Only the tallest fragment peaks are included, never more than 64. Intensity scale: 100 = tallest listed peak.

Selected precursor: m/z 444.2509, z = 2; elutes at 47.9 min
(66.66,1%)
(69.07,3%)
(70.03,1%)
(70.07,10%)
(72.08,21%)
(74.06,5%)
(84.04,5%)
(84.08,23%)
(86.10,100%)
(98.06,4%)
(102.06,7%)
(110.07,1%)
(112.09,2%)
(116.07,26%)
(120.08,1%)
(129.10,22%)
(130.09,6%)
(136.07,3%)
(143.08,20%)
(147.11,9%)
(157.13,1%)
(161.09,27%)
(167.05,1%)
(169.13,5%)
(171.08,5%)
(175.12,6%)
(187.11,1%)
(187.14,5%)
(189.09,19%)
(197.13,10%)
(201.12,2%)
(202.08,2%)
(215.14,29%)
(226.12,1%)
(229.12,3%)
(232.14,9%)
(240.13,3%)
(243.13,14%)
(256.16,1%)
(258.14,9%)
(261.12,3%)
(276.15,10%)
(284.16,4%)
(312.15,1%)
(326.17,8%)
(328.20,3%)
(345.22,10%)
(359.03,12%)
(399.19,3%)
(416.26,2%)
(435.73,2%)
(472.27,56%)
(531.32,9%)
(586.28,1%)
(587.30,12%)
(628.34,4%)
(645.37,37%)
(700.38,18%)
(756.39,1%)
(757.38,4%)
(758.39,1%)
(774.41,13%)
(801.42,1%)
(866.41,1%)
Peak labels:
72.08,immonium V
84.04,immonium E-H2O
86.10,immonium L/I
102.06,immonium E
112.09,immonium R-NH3
175.12,y1
187.11,int SV
202.08,int NS
215.14,a2
232.14,y2
243.13,b2
328.20,y3-NH3
345.22,y3
531.32,y5
628.34,y6-NH3
645.37,y6
756.39,y7-H2O
757.38,y7-NH3
774.41,y7
Candidate: IENSVIGR (very high, 99%)
Modifications: none
Formula: C37H66N12O13
Calculated mass: 886.4872 Da
Mass error: +0.0 ppm
Bond coverage: 6 of 7
Taxon: Saccharomyces cerevisiae
Measured neutral mass: 886.487 Da

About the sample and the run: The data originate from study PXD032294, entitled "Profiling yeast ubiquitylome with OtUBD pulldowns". The sample was prepared from Saccharomyces cerevisiae. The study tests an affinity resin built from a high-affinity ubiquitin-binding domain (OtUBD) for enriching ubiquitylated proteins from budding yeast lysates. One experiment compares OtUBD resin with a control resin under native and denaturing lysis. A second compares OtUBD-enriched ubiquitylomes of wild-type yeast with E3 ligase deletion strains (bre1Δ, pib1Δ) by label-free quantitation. Sample details: material: whole cell lysate, affinity pulldown eluate; medium: YPD; time: mid-exponential phase. The peptides result from digestion with trypsin. Acquisition instrument: Q Exactive.